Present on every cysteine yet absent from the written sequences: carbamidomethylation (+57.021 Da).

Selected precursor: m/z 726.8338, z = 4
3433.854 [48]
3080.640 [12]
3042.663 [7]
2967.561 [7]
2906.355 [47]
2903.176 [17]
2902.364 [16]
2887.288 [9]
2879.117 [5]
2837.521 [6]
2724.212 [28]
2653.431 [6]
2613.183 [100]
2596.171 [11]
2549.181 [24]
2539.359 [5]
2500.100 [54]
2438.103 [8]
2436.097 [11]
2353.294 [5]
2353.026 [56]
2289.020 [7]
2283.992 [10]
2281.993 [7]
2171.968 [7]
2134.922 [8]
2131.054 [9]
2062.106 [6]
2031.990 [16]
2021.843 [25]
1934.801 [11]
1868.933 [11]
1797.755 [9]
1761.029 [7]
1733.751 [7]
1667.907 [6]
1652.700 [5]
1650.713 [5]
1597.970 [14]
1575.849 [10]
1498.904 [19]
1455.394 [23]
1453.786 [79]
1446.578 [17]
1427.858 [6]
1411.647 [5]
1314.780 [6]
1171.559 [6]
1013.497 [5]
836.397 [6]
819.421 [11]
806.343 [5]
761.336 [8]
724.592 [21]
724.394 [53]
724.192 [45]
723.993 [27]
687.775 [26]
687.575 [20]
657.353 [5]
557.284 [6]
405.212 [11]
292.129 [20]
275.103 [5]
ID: YQLFAFISHM[+15.9949]GTSTMCGHYVCHIK (tentative, 60%); or YQLFAFISHMGTSTM[+15.9949]CGHYVCHIK (speculative, 35%)
Too few site-determining ions to place the modification firmly.
Protein's organism: Mus musculus
Neutral mass: 2903.306 Da
Fragment matches (first sequence):
b2-NH3: 275.103
b2: 292.129
b3: 405.212
y4: 557.284
y19+++: 761.336
y6: 819.421
y8: 1013.497
y14: 1650.713
y15-CH4SO: 1733.751
y15: 1797.755
y16: 1934.801
y17: 2021.843
y18: 2134.922
y19: 2281.993
y20-CH4SO: 2289.020
y20: 2353.026
y21-CH4SO: 2436.097
y21: 2500.100
y22-CH4SO: 2549.181
y22-NH3: 2596.171
y22: 2613.183
y23-NH3: 2724.212

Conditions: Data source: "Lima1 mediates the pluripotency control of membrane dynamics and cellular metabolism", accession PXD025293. The sample derives from Mus musculus. Conditions of this sample: treatment: proximity-dependent biotinylation of Lima1 interactors; extract: anti-biotin antibody enrichment of biotinylated peptides. Cleavage enzyme: trypsin. The measurements were made on timsTOF Pro. Note that fragments of known charge are reported as if singly charged.